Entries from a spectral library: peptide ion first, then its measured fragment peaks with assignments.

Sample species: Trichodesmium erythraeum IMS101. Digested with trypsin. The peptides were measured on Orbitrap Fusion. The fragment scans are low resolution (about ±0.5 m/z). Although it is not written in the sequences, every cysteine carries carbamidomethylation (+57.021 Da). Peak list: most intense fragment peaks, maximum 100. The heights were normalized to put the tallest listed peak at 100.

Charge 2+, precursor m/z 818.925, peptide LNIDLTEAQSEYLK
129.16	7	y1-18
136.06	11	immonium Y
147.13	12	y1
183.12	17	?
200.15	26	a2
201.09	9	?
211.22	15	?
215.16	10	?
216.12	8	?
227.76	9	?
228.16	100	b2
229.15	27	?
260.24	10	y2
272.15	10	?
284.12	7	?
296.21	19	?
311.20	10	?
312.36	9	?
331.12	8	?
341.20	13	b3
342.09	9	?
343.14	21	?
357.14	7	?
361.17	8	?
371.20	8	?
380.11	11	?
395.26	8	?
402.17	8	?
409.15	8	?
416.17	12	?
423.28	7	y3
424.15	8	?
439.27	8	b4-17
456.21	24	b4
457.27	7	b4 isotope
510.10	7	?
512.29	8	?
530.25	7	?
534.16	7	?
552.29	9	y4 or b5-17
569.33	10	b5
576.16	8	?
586.27	16	?
625.23	11	?
629.29	7	?
635.17	9	?
639.32	29	y5
644.29	8	?
653.42	21	b6-17
663.16	14	?
670.10	11	?
673.01	12	?
682.22	11	?
687.85	9	?
692.26	9	?
696.29	8	?
712.36	8	?
727.10	11	?
745.22	29	?
750.35	8	y6-17
756.56	14	?
760.30	7	?
767.34	9	y6
770.36	13	?
777.05	32	?
791.35	10	?
793.55	12	?
801.35	8	?
806.86	10	?
807.47	8	?
814.30	10	?
825.38	9	?
827.51	9	?
838.39	44	y7
839.32	11	y7 isotope
840.24	7	?
883.28	10	?
922.38	7	?
940.56	8	?
941.55	9	?
949.47	8	y8-18
955.13	8	?
967.46	21	y8
968.41	10	y8 isotope
978.38	7	?
1012.48	7	?
1019.37	7	?
1068.46	49	y9
1069.45	31	y9 isotope
1074.41	7	?
1098.42	8	?
1181.54	18	y10
1182.56	17	y10 isotope
1222.65	13	?
1223.66	10	?
1224.58	11	?
1278.57	7	y11-18
1296.60	36	y11
1297.55	13	y11 isotope
1409.73	8	y12
P(correct): 99%

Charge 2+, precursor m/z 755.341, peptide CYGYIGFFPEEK
129.22	7	?
130.23	6	?
133.05	7	a1
136.07	27	immonium Y
147.11	6	y1
184.20	6	?
185.20	9	?
199.13	9	?
205.17	14	?
227.15	17	?
229.02	8	?
233.11	6	?
240.16	11	?
251.10	7	?
258.12	23	y2-18
273.12	8	?
276.12	17	y2
277.10	18	?
278.18	6	?
279.09	11	?
285.04	6	?
289.08	6	?
290.11	6	?
296.07	85	a2
297.12	13	?
318.16	8	?
324.07	26	b2
328.10	8	?
334.17	6	?
341.21	6	?
356.15	21	?
357.19	8	?
363.02	9	b3-18
364.18	9	?
369.11	6	?
374.17	8	?
381.07	67	b3
382.09	7	b3 isotope
384.11	6	?
387.19	6	y3-18
391.26	6	?
405.17	7	y3
410.07	8	?
424.22	6	?
428.17	7	?
437.19	8	?
441.15	9	?
442.25	6	?
450.22	6	?
484.13	15	?
498.25	7	?
501.23	9	?
502.23	100	y4
503.24	20	y4 isotope
504.24	7	?
516.13	14	a4
518.17	8	?
523.33	7	?
533.26	6	?
538.19	7	?
544.16	12	b4
544.58	8	?
545.33	10	?
551.26	7	?
581.36	7	?
588.17	12	?
591.28	6	?
600.18	6	?
605.34	15	?
606.30	7	?
612.25	9	?
615.26	6	?
640.26	7	?
646.41	16	?
649.32	29	y5
650.28	13	y5 isotope
653.25	7	?
683.72	11	?
708.35	6	?
720.39	6	?
727.03	6	?
747.29	7	?
759.41	7	?
760.39	6	?
761.44	7	?
774.20	7	?
796.34	8	y6
803.37	9	?
817.26	7	?
853.44	34	y7
854.07	9	?
854.47	10	?
855.44	8	?
872.46	10	?
966.44	20	y8
967.49	13	y8 isotope
973.65	9	?
1068.59	14	?
1186.54	11	y10
1187.57	8	y10 isotope
P(correct): 99%

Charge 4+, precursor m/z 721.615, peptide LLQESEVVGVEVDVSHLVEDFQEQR
136.04	21	?
157.03	28	y1-18
172.97	27	?
175.16	24	y1
187.14	30	?
199.14	59	a2
201.14	45	?
227.05	24	b2
229.10	35	?
231.08	30	?
242.16	27	?
258.08	34	?
303.09	32	y2
325.18	23	?
355.19	42	b3
385.20	27	?
397.11	22	?
401.15	29	?
411.15	22	?
425.16	29	?
432.24	36	y3
438.22	25	?
439.28	21	?
453.24	29	?
474.17	24	?
484.26	33	b4
486.29	42	?
534.30	39	?
536.28	50	?
552.23	23	?
556.19	23	?
560.26	43	y4
572.34	28	?
580.28	35	?
585.22	22	?
587.25	33	?
592.27	22	?
610.34	24	?
639.36	22	?
650.35	34	?
651.33	46	?
652.45	22	?
665.28	24	?
668.27	28	?
672.34	23	a6
682.29	34	b6-18
683.34	31	?
685.36	21	?
686.30	25	?
694.28	27	y11(2+)
700.37	46	b6
704.30	23	?
707.28	100	y5
708.29	29	y5 isotope
714.37	31	?
763.38	37	?
771.38	24	a7
781.44	21	b7-18
782.30	23	b7-17
799.38	62	b7
800.38	26	b7 isotope
801.37	51	y13(2+)
802.27	39	?
820.43	23	?
822.36	57	y6
823.35	37	y6 isotope
847.15	23	?
850.86	31	?
851.40	43	y14(2+)
851.88	33	?
906.87	35	?
907.31	24	?
911.54	22	?
915.36	27	?
915.87	30	y15(2+)
916.39	34	?
951.38	83	y7
952.38	35	y7 isotope
955.53	26	b9
956.53	61	?
967.42	27	b18(2+)
993.42	51	?
993.93	58	y17(2+)
994.38	73	?
1007.52	43	?
1008.51	32	?
1050.43	94	y8
1051.44	59	y8 isotope
1052.46	26	?
1066.40	38	?
1067.37	23	?
1094.54	26	?
1095.55	23	?
1163.55	51	y9
1164.46	67	?
1165.49	40	?
1194.58	21	?
1300.50	25	y10
1301.64	23	y10 isotope
1387.62	23	y11
P(correct): 99%